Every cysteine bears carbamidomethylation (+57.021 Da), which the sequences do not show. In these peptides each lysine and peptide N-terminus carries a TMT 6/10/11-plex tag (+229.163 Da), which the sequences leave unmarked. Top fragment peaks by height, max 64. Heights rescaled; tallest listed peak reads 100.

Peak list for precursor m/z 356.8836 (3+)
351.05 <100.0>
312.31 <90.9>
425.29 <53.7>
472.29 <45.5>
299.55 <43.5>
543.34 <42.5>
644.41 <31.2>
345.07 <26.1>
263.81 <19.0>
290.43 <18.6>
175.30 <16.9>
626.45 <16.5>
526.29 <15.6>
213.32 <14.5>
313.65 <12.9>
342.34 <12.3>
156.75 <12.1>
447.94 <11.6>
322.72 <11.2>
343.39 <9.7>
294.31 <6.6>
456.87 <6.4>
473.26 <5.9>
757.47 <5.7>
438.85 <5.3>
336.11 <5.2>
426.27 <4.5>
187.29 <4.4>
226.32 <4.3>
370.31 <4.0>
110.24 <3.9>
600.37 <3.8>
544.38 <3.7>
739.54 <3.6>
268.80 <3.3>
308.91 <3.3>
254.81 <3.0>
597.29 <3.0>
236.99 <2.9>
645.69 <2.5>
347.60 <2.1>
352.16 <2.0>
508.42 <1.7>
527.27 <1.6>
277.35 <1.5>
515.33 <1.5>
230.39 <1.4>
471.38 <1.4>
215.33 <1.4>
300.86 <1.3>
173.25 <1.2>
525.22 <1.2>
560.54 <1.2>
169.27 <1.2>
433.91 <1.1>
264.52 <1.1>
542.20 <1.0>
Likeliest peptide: LEATIHR
P(correct): 99%
PTMs: only the fixed ones
Calculated monoisotopic mass: 1067.6290 Da
Precursor mass error: -0.1 ppm
Intensity explained: 84%
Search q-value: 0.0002
Protein: Cullin 1 (PAPYR_2292, A0ABQ8UQZ9)
Taxon: Paratrimastix pyriformis
What each peak is: 351.05 [parent-H2O+++] | 312.31 [y2] | 425.29 [y3] | 472.29 [b2] | 299.55 [y5++] | 543.34 [b3] | 644.41 [b4] | 263.81 [y4++] | 290.43 [y5-H2O++] | 175.30 [y1] | 626.45 [b4-H2O] | 526.29 [y4] | 213.32 [y3++] | 313.65 [b4-H2O++] | 156.75 [y2++] | 447.94 [b6++] | 322.72 [b4++] | 473.26 [b2 isotope] | 757.47 [b5] | 438.85 [b6-H2O++] | 426.27 [y3 isotope] | 370.31 [b5-H2O++] | 544.38 [b3 isotope] | 739.54 [b5-H2O] | 254.81 [y4-H2O++] | 597.29 [y5] | 527.27 [y4 isotope]

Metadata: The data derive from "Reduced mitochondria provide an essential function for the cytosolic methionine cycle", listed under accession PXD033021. Sampled organism(s): Paratrimastix pyriformis. Recorded for this sample: material: cells; tmt channels: differential centrifugation subcellular fractions (LOPIT). The protease used was trypsin. Instrument: Orbitrap Fusion; fragmentation: CID. Expect fragment mass errors of up to 0.5 m/z.